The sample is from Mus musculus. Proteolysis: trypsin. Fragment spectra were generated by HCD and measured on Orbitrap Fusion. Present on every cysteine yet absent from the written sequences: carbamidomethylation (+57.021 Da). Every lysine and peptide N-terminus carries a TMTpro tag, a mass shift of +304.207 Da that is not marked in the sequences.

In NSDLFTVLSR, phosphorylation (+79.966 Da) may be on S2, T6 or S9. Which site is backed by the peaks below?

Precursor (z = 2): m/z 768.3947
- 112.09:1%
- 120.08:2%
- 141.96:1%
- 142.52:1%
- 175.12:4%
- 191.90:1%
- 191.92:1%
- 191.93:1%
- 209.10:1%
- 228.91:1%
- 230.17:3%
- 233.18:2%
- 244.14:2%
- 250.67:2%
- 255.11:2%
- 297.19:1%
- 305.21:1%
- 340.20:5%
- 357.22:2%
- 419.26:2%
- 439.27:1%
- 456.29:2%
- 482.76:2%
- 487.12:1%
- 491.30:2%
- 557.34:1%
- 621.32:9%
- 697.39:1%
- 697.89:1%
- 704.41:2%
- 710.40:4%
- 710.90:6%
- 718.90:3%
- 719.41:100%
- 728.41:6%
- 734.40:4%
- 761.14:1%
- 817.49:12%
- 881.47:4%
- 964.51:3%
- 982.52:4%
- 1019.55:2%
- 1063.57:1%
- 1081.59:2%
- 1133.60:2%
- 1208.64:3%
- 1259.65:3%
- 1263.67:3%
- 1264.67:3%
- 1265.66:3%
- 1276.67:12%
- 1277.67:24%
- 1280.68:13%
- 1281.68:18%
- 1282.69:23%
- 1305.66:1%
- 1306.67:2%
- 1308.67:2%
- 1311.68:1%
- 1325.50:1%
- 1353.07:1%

Ion(s) b6 at 982.52 and b7 at 1081.59: match for S9, no match for T6. A modification at S9 accounts for b3 at 621.32, b4 at 734.40 and b5 at 881.47, whereas one at S2 does not. The modification is on S9: NSDLFTVLS(+79.97)R.

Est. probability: 99%
Labelled peaks: 112.09 -> R-NH3 immonium; 120.08 -> F immonium; 175.12 -> y1; 244.14 -> y2-H3PO4; 305.21 -> intact tag; 357.22 -> y3-H3PO4; 419.26 -> b1; 456.29 -> y4-H3PO4; 557.34 -> y5-H3PO4; 621.32 -> b3; 704.41 -> y6-H3PO4; 719.41 -> precursor-H3PO4^2; 734.40 -> b4; 817.49 -> y7-H3PO4; 881.47 -> b5; 964.51 -> b6-H2O; 982.52 -> b6; 1019.55 -> y9-H3PO4; 1063.57 -> b7-H2O; 1081.59 -> b7